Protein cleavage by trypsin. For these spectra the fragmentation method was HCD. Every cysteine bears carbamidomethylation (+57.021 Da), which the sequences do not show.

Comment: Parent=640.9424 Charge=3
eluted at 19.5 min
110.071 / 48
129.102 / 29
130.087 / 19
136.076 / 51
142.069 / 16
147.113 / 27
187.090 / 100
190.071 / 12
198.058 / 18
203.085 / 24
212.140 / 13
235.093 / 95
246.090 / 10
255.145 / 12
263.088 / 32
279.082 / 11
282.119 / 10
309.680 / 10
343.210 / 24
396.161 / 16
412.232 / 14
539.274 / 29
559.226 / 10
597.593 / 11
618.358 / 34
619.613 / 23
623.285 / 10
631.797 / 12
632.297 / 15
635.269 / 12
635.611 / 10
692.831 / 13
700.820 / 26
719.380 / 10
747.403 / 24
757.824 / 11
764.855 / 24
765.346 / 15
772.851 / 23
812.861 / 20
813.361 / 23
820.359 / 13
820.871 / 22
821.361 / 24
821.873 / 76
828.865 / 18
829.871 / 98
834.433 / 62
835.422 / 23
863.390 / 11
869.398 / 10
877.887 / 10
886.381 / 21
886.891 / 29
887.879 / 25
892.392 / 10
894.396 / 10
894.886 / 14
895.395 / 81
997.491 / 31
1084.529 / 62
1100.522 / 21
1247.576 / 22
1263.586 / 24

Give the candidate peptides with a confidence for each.
MM(ox)NGSHYSYSESRVEK
ID confidence: probable, 95%
Not ruled out: M(ox)MNGSHYSYSESRVEK (unlikely, 5%)
The peaks do not settle the modification site.

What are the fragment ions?
immonium H = 110.071, y1-H2O = 129.102, y1-NH3 = 130.087, immonium Y = 136.076, y1 = 147.113, b2 = 279.082, internal GSH = 282.119, y5^2 = 309.680, internal SRV = 343.210, internal NGSH = 396.161, y5 = 618.358, precursor-CH4SO^3 = 619.613, precursor-NH3^3 = 635.269, y11^2 = 692.831, y6 = 747.403, y13^2 = 764.855, y14-H2O^2 = 812.861, y14-NH3^2 = 813.361, y14^2 = 821.873, y7 = 834.433, y15-CH4SO^2 = 863.390, y15-H2O^2 = 886.381, y15-NH3^2 = 886.891, b15^2 = 887.879, y15^2 = 895.395, y8 = 997.491, y9 = 1084.529, y10 = 1247.576

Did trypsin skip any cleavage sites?
1 found, after R13.